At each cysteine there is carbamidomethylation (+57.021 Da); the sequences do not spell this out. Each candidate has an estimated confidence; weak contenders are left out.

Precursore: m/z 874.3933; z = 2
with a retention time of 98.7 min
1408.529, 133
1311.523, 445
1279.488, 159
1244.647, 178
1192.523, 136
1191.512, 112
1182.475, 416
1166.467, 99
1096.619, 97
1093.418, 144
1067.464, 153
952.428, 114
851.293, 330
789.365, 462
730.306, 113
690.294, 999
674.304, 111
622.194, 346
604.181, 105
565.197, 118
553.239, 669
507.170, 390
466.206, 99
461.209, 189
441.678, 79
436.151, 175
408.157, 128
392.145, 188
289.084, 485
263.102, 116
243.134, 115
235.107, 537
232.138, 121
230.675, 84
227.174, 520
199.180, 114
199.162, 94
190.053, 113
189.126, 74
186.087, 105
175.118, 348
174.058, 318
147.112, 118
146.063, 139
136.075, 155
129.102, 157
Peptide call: LLLEADELCDDGGDGR 99%
Monoisotopic mass: 1746.7730 Da
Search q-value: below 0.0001
From protein: Zinc finger and BTB domain-containing protein 22 (Zbtb22, Q9Z0G7)
Location: 258-273
Fragment matches: b2 (227.174), y1 (175.118), y8 (851.293), y5 (461.209), y12 (1279.488), y10 (1093.418), y13 (1408.529), y2 (232.138), a2 (199.180)

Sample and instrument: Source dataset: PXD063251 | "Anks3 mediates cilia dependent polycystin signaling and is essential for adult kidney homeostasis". The biological material was derived from Mus musculus. Conditions of this sample: strain: Pkd1 flox/flox; Pax8rtTA; TetOCre; material: primary kidney cell culture; extract: anti-Anks3 immunoprecipitate, 75 kDa gel band. Enzyme: trypsin. Spectrometer: Q Exactive Plus.